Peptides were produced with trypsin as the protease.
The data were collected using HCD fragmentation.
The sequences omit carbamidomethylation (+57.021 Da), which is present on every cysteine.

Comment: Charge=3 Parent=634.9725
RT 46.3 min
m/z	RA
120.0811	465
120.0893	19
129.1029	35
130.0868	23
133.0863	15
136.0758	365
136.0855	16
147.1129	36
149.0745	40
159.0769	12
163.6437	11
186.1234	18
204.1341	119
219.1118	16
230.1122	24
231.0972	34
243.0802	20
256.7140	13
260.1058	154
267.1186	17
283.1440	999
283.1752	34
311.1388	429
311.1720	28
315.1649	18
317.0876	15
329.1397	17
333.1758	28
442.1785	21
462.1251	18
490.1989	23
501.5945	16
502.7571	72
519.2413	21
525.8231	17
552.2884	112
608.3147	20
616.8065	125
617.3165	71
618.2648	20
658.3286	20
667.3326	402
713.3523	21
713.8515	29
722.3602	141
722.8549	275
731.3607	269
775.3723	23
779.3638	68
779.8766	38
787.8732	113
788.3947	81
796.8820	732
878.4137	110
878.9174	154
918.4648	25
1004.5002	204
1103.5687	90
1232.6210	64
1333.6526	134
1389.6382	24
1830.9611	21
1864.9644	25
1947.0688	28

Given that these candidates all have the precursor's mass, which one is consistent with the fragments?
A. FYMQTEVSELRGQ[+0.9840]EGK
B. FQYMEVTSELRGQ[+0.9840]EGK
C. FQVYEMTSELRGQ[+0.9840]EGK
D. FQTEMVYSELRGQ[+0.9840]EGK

(A)
Counting the matched b and y ions gives 17 for A, 9 for B, 7 for C and 7 for D.

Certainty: almost certain
Assignments: 120.08 imm(F) | 129.10 y1-H2O | 130.09 y1-NH3 | 136.08 imm(Y) | 147.11 y1 | 186.12 y2-H2O | 204.13 y2 | 230.11 int QT | 231.10 int TE | 260.11 int MQ | 283.14 a2 | 311.14 b2 | 315.16 y3-H2O | 333.18 y3 | 442.18 b3 | 490.20 int MQTE | 502.76 y9++ | 519.24 y5 | 552.29 y10++ | 616.81 y11++ | 667.33 y12++ | 722.36 y13-H2O++ | 722.85 y13-NH3++ | 731.36 y13++ | 787.87 y14-H2O++ | 796.88 y14++ | 878.41 y15++ | 878.92 y15++ M+1 | 1004.50 y9 | 1103.57 y10 | 1232.62 y11 | 1333.65 y12